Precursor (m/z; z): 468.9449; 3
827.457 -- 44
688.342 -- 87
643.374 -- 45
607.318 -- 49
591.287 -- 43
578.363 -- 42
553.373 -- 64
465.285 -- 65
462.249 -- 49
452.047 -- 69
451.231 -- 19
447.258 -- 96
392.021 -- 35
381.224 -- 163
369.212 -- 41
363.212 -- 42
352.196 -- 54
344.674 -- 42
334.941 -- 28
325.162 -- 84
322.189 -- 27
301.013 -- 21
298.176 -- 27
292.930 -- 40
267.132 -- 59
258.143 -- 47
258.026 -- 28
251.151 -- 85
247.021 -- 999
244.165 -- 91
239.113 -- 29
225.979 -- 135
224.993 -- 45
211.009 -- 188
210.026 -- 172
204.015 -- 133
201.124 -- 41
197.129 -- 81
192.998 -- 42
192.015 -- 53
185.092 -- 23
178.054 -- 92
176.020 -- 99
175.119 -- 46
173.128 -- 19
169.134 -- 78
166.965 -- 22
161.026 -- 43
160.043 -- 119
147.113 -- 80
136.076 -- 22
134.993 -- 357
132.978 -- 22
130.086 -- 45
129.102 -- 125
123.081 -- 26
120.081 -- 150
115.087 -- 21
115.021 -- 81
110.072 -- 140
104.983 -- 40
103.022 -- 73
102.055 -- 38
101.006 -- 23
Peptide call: ITIHLPSPVTAQK [0.75] or something else [0.25]
Assigned peaks:
y1	147.113
y4	447.258
y6	643.374
y6²⁺	322.189
y8	827.457
b4	465.285
b5	578.363
y1-H2O	129.102
y1-NH3	130.086
y2-NH3	258.143
b2-H2O	197.129
imm(H)	110.072

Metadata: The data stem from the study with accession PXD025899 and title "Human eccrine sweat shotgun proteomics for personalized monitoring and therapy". The sample derives from Homo sapiens. Sample details: material: eccrine sweat; clinical group: healthy. Protein digestion was performed with trypsin. The mass spectrometer was Q Exactive Plus. Fragment m/z values are singly charged equivalents where a charge could be assigned, and as recorded otherwise.